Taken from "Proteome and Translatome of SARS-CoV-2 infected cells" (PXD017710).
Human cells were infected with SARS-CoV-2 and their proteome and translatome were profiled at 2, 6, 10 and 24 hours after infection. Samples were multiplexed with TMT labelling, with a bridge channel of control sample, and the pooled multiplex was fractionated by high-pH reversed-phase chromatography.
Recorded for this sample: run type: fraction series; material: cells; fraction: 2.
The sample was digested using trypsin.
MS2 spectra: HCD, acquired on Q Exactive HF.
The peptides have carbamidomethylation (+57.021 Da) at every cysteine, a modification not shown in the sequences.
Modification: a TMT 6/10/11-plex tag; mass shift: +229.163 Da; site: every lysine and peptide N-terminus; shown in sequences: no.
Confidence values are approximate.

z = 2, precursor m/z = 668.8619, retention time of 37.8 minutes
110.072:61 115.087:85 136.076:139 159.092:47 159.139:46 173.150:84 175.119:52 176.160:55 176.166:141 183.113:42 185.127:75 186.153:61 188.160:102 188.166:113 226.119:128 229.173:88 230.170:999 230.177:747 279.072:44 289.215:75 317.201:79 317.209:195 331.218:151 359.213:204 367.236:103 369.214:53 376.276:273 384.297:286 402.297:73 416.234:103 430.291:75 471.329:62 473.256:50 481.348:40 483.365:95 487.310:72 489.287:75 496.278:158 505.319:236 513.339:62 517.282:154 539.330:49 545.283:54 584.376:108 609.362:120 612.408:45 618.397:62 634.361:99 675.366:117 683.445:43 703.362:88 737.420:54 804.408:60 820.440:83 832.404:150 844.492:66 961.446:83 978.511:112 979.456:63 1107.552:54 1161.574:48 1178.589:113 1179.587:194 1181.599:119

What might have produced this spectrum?
EGTWEEK
Confidence: 99%

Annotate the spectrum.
[(376.276, "y1"), (505.319, "y2"), (634.361, "y3"), (820.440, "y4"), (978.511, "y6"), (359.213, "b1"), (416.234, "b2"), (517.282, "b3"), (703.362, "b4"), (832.404, "b5"), (961.446, "b6"), (487.310, "y2-18"), (331.218, "a1"), (489.287, "a3"), (675.366, "a4"), (804.408, "a5"), (159.092, "imm(W)"), (230.170, "tag ion")]

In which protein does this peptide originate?
GDP-fucose protein O-fucosyltransferase 2 (POFUT2, Q9Y2G5), residues 149 to 155.

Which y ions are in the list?
y1, y2, y3, y4 and y6.

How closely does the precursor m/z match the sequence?
With a calculated m/z of 668.8611, the error comes to +1.2 ppm.